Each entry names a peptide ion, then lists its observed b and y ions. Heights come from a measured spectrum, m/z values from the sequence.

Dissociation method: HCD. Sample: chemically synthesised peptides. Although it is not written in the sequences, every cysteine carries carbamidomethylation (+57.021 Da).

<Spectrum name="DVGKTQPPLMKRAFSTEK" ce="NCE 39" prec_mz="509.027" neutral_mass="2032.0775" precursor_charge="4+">
<mzs>1404.767 1307.714 1210.661 1097.577 966.537 838.442 817.440 702.887 654.361 629.325 605.834 549.292 501.267 468.927 464.235 436.576 400.219 377.203 276.155 215.103 147.113</mzs>
<intensities>66 112 78 93 78 109 104 999 904 199 228 218 114 71 109 46 40 79 98 279 593</intensities>
<assignment>"y(12)" "y(11)" "y(10)" "y(9)" "y(8)" "y(7)" "y(14)++" "y(12)++" "y(11)++" "b(6)" "y(10)++" "y(9)++" "b(5)" "y(12)+++" "y(4)" "y(11)+++" "b(4)" "y(3)" "y(2)" "b(2)" "y(1)"</assignment>
</Spectrum>

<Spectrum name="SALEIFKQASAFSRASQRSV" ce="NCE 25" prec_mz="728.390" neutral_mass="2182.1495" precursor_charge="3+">
<mzs>1013.047 956.505 891.984 835.442 761.908 697.860 633.831 598.313 514.287 401.203 272.160 159.076</mzs>
<intensities>188 459 651 999 423 393 146 90 139 315 216 72</intensities>
<assignment>"y(18)++" "y(17)++" "y(16)++" "y(15)++" "y(14)++" "y(13)++" "y(12)++" "y(11)++" "b(5)" "b(4)" "b(3)" "b(2)"</assignment>
</Spectrum>

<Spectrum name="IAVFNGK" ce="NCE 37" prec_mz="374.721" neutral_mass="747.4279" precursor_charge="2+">
<mzs>635.351 564.314 465.246 318.179 318.177 284.197 233.126 204.134 185.128 147.113</mzs>
<intensities>141 161 586 999 999 8 2 931 351 198</intensities>
<assignment>"y(6)" "y(5)" "y(4)" "y(6)++" "y(3)" "b(3)" "y(4)++" "y(2)" "b(2)" "y(1)"</assignment>
</Spectrum>